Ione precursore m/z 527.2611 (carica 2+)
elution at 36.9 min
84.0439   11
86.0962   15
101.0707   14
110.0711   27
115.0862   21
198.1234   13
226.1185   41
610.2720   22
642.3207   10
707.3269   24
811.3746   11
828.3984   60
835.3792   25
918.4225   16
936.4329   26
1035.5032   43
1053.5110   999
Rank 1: PQWGTHQTV
Confidence: almost certain
Modified residues: none
Error: +3.5 ppm
Explained intensity: 93%
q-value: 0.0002
From protein: Pre-mRNA-processing-splicing factor 8 (PRPF8, Q6P2Q9)
Protein positions: 2149-2157
Protein's organism: Homo sapiens
Fragment matches: {"Q-NH3 immonium": 84.0439, "Q immonium": 101.0707, "H immonium": 110.0711, "a2": 198.1234, "b2": 226.1185, "y6": 642.3207, "b6": 707.3269, "y7-NH3": 811.3746, "y7": 828.3984, "b7": 835.3792, "b8-H2O": 918.4225, "b8": 936.4329, "precursor": 1053.5110}

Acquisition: Taxon: Homo sapiens. Recorded for this sample: run type: fraction series; strain: SK-N-MC expressing HLA-A*02:01; material: cells; health: Ewing sarcoma; treatment: untreated; extract: HLA class I peptides (bb7.2 immunoprecipitation); fraction: 4. These are peptides measured without any protease digest. The mass spectrometer used for acquisition was Orbitrap Fusion.